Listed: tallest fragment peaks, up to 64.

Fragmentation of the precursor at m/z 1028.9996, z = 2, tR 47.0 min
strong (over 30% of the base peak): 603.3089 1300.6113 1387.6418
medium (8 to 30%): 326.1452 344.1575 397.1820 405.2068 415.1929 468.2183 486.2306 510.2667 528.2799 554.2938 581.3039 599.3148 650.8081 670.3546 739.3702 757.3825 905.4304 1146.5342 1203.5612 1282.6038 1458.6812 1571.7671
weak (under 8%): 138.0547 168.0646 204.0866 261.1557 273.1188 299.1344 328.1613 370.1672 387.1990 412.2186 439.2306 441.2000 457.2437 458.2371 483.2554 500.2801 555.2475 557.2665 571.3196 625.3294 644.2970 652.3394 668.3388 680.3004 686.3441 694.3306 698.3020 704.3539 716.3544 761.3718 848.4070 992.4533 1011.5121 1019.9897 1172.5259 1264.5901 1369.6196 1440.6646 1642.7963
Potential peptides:
#1 AASGGAALASPGPGSGSGTPTGSGGK (0.99)
PTMs: none
Elemental formula: C83H137N27O34
Bond coverage: 16 of 25
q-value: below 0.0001
Protein: Ras-interacting protein 1 (Rasip1, Q3U0S6)
Residues: 284-309
Species: Mus musculus
Observed mass: 2055.985 Da
Stretches of unproven order: A1-G5, P13-G14, P20-T21, G22-S23, G24-K26
Ion assignments:
y3	261.16
int ASGG	273.12
int GPGS	299.13
b5-H2O	326.15
b5	344.16
y5-H2O	387.20
b6-H2O	397.18
y5	405.21
b6	415.19
a7	458.24
b7-H2O	468.22
b7	486.23
a8	571.32
b8-H2O	581.30
b8	599.31
y7	603.31
y16(2+)	650.81
b9-H2O	652.34
b9	670.35
y8-H2O	686.34
y17(2+)	694.33
y8	704.35
b10-H2O	739.37
b10	757.38
y9	761.37
y10	848.41
y11	905.43
y12	992.45
parent-H2O(2+)	1019.99
y14	1146.53
y15	1203.56
y16-H2O	1282.60
y16	1300.61
y17-H2O	1369.62
y17	1387.64
y18-H2O	1440.66
y18	1458.68
y19	1571.77
y20	1642.80

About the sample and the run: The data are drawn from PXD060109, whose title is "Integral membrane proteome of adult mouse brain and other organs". The sample was taken from Mus musculus. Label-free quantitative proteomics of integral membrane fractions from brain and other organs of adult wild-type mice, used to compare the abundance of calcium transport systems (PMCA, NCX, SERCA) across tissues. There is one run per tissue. Sample conditions: genotype: wild type; material: lung; extract: integral membrane fraction (carbonate-extracted); time: adult. The digestion used trypsin.